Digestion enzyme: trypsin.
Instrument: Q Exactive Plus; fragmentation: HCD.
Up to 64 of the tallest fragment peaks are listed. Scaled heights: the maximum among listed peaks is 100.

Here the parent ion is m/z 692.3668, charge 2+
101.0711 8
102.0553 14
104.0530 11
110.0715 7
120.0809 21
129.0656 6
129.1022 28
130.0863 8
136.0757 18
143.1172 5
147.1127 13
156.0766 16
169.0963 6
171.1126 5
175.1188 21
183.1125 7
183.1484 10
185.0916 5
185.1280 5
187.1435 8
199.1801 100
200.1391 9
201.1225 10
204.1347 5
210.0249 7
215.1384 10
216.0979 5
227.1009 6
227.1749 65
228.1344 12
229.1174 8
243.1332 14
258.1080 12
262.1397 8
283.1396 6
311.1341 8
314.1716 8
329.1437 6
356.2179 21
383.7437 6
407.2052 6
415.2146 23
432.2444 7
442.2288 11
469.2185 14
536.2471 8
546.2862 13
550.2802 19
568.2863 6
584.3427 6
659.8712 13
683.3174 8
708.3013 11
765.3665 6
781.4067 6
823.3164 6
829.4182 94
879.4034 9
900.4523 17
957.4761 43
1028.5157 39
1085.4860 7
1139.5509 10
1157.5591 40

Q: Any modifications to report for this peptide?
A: No modifications to list.

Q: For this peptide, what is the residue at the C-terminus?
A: Lysine, K.

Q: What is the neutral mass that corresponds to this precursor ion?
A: That works out to 1382.719 Da: (m/z − 1.00728) × 2.

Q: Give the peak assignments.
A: 147.11 = y1; 262.14 = y2; 432.24 = y4; 546.29 = y5; 829.42 = y7; 415.21 = y7²⁺; 900.45 = y8; 957.48 = y9; 1028.52 = y10; 1157.56 = y11; 227.17 = b2; 356.22 = b3; 129.10 = y1-H2O; 130.09 = y1-NH3; 1139.55 = y11-H2O; 199.18 = a2; 101.07 = int(AG-CO); 129.07 = int(AG); 143.12 = int(AV-CO); 169.10 = int(AP); 171.11 = int(AV); 215.14 = int(LE-CO); 243.13 = int(LE); 258.11 = int(EAG); 314.17 = int(LEA); 329.14 = int(EAGA); 469.22 = int(APWN); 568.29 = int(PWNAV); 683.32 = int(PWNAVD); 102.06 = immonium E

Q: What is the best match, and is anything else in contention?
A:
#1 LLEAGAPWNAVDK [99%]

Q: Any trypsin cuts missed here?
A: No.

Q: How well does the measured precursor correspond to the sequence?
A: The theoretical value, m/z 692.3670, yields a relative error of -0.3 ppm.

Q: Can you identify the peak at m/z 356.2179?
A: What appears at m/z 356.2179 is b3, namely the first 3 residues (LLE), charge 1+.